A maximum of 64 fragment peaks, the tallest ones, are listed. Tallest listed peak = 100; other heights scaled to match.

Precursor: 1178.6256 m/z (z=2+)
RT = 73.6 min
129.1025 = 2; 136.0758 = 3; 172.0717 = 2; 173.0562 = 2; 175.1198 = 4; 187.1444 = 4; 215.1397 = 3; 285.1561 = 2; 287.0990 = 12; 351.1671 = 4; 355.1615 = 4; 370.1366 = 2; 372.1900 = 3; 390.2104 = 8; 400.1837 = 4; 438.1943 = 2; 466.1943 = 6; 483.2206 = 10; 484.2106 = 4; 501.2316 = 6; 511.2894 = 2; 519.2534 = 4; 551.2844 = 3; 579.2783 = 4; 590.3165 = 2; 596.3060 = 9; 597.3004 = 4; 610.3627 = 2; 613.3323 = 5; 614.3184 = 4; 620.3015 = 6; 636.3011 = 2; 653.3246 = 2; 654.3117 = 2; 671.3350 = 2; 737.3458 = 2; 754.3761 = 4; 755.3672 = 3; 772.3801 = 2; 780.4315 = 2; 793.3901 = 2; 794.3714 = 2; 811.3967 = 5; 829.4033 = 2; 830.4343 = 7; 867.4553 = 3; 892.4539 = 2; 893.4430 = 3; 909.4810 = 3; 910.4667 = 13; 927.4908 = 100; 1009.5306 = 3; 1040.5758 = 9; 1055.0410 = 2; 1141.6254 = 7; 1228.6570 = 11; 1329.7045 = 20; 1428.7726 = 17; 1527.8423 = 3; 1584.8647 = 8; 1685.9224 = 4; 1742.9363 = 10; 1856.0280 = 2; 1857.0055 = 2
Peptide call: DGNLTLGTGVVTSTLPPLTESQR (0.99)
Modified residues: none
Formula: C100H170N28O37
Theoretical neutral mass: 2355.2282 Da
Backbone bonds with an ion: 19 of 22
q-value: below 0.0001
Precursor neutral mass: 2355.237 Da
Order not fixed by the main ion series: D1-G2, P17-L18, S21-Q22
Fragment assignments:
129.1025 = 2 = n/a; 136.0758 = 3 = n/a; 172.0717 = 2 = int. GN; 173.0562 = 2 = b2; 175.1198 = 4 = y1; 187.1444 = 4 = int. LT-CO; 215.1397 = 3 = int. LT; 285.1561 = 2 = int. GNL; 287.0990 = 12 = b3; 351.1671 = 4 = n/a; 355.1615 = 4 = n/a; 370.1366 = 2 = n/a; 372.1900 = 3 = a4; 390.2104 = 8 = y3; 400.1837 = 4 = b4; 438.1943 = 2 = n/a; 466.1943 = 6 = n/a; 483.2206 = 10 = b5-H2O; 484.2106 = 4 = n/a; 501.2316 = 6 = b5; 511.2894 = 2 = n/a; 519.2534 = 4 = y4; 551.2844 = 3 = n/a; 579.2783 = 4 = n/a; 590.3165 = 2 = n/a; 596.3060 = 9 = b6-H2O; 597.3004 = 4 = n/a; 610.3627 = 2 = n/a; 613.3323 = 5 = n/a; 614.3184 = 4 = b6; 620.3015 = 6 = y5; 636.3011 = 2 = n/a; 653.3246 = 2 = b7-H2O; 654.3117 = 2 = b7-NH3; 671.3350 = 2 = b7; 737.3458 = 2 = n/a; 754.3761 = 4 = b8-H2O; 755.3672 = 3 = n/a; 772.3801 = 2 = b8; 780.4315 = 2 = n/a; 793.3901 = 2 = n/a; 794.3714 = 2 = n/a; 811.3967 = 5 = b9-H2O; 829.4033 = 2 = b9; 830.4343 = 7 = y7; 867.4553 = 3 = n/a; 892.4539 = 2 = n/a; 893.4430 = 3 = n/a; 909.4810 = 3 = y8-H2O; 910.4667 = 13 = b10-H2O; 927.4908 = 100 = y8; 1009.5306 = 3 = b11-H2O; 1040.5758 = 9 = y9; 1055.0410 = 2 = n/a; 1141.6254 = 7 = y10; 1228.6570 = 11 = y11; 1329.7045 = 20 = y12; 1428.7726 = 17 = y13; 1527.8423 = 3 = y14; 1584.8647 = 8 = y15; 1685.9224 = 4 = y16; 1742.9363 = 10 = y17; 1856.0280 = 2 = y18; 1857.0055 = 2 = n/a

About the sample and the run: Biological source: Drosophila melanogaster. Enzymatic digestion was performed using trypsin. Data were collected with HCD fragmentation on Q Exactive.